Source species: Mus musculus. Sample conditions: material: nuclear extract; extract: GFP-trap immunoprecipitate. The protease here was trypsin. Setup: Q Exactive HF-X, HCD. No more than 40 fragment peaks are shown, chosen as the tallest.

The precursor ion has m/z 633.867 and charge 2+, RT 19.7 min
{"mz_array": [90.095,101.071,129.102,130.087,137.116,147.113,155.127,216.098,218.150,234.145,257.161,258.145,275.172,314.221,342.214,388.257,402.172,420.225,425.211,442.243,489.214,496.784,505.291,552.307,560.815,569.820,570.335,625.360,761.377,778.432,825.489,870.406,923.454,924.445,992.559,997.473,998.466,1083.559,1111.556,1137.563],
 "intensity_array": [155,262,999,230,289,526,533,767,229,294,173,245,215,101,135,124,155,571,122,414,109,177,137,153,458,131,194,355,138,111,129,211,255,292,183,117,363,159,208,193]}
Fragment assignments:
mz,ion
101.071,Imm-Q
129.102,y1-H2O
130.087,y1-NH3
147.113,y1
257.161,y2-H2O
258.145,y2-NH3
275.172,y2
388.257,y3
425.211,b4-NH3
442.243,b4
496.784,b9^2
552.307,b10-NH3^2
560.815,b10^2
570.335,b5
625.360,prec-NH3^2
778.432,b7
825.489,y7
992.559,b9
Likeliest peptide: RLGDKHATLQK
Probability correct: 99%
Also possible: nothing close
Modifications: none
Chemical formula: C54H95N19O16
Monoisotopic mass: 1265.7204 Da
Share of listed intensity explained: 48%
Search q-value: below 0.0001
Protein match: Transcription intermediary factor 1-beta (Trim28, Q62318)
Protein's organism: Mus musculus